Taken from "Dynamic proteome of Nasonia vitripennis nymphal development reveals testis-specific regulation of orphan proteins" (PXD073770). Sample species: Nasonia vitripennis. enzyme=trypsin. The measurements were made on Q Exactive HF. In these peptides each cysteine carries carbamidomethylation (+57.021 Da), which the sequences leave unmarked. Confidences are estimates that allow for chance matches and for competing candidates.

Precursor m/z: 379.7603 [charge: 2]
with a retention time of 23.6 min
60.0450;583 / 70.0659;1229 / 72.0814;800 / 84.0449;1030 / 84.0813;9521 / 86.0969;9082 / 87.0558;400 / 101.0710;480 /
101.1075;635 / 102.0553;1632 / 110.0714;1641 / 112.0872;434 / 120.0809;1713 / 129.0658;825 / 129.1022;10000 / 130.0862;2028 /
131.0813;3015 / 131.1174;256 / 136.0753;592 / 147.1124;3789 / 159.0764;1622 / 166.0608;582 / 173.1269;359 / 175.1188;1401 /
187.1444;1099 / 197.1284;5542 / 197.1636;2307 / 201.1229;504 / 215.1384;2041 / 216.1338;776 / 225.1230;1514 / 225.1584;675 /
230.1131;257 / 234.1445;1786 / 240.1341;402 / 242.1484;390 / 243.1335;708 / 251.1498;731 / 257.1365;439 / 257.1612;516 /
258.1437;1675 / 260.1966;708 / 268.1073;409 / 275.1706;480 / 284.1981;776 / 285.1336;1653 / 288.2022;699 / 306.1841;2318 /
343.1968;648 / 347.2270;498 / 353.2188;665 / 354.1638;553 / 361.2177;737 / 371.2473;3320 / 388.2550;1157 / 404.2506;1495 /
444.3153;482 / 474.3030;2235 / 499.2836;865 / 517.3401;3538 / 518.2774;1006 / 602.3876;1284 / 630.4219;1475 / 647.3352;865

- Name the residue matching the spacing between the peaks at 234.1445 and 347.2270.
  Spacing 113.0825 -> leucine or isoleucine (L/I), residue mass 113.0841.

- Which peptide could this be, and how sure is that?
  KILGLSK
Confidence in the match: near certain
Could also be: none found

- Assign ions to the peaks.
  60.05,imm. S
84.08,imm. K-NH3
86.10,imm. L/I
101.11,a1+
129.10,y1-H2O+
130.09,y1-NH3+
147.11,y1+
216.13,y2-H2O+
225.16,b2-NH3+
234.14,y2+
240.13,internal GLS-H2O
258.14,internal GLS
284.20,internal ILG
347.23,y3+
371.25,prec-NH3++
404.25,y4+
517.34,y5+
630.42,y6+

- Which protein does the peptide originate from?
  GTP cyclohydrolase 1 (100121765, A0A7M7TD10), residues 170 to 176.

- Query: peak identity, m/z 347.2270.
  You are looking at y3+ at m/z 347.2270, which corresponds to the last 3 residues (LSK), charge 1+.

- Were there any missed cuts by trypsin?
  1 missed, following K1.

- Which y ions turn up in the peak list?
  y1, y2, y3, y4, y5 and y6.